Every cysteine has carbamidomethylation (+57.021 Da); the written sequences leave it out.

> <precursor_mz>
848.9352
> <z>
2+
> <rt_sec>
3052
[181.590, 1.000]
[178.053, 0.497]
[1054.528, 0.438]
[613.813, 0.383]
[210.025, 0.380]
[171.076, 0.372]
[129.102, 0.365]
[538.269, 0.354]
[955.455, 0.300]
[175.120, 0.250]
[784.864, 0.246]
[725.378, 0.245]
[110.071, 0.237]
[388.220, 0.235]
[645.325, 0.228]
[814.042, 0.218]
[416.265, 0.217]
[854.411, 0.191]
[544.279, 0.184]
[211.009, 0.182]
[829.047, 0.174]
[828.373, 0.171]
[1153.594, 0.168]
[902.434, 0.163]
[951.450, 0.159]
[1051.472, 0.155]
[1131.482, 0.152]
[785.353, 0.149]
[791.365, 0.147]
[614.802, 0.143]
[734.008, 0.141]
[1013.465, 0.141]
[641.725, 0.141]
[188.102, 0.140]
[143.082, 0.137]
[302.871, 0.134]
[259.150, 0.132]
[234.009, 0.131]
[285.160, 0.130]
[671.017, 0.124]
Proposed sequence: VSTAGQVVTEGHDAGLR (0.90)
Mods: none | Formula: C70H117N23O26 | Calculated mass: 1695.8540 Da | Species: Homo sapiens | Precursor neutral mass: 1695.856 Da
Fragment assignments:
ion	m/z
y10	1054.528
y9	955.455
y1	175.120
y7	725.378
immonium H	110.071
y4	416.265
y8	854.411
b6	544.279
y11	1153.594

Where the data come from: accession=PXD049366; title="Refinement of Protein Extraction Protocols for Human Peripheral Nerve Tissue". The material is from Homo sapiens. Sample conditions: material: sural nerve tissue, fresh frozen; extract: RIPA buffer then 8 M urea, Bullet Blender; dose: 600 µg tissue. Protease: trypsin. Peptides were fragmented with HCD and the spectra were recorded on Orbitrap Eclipse.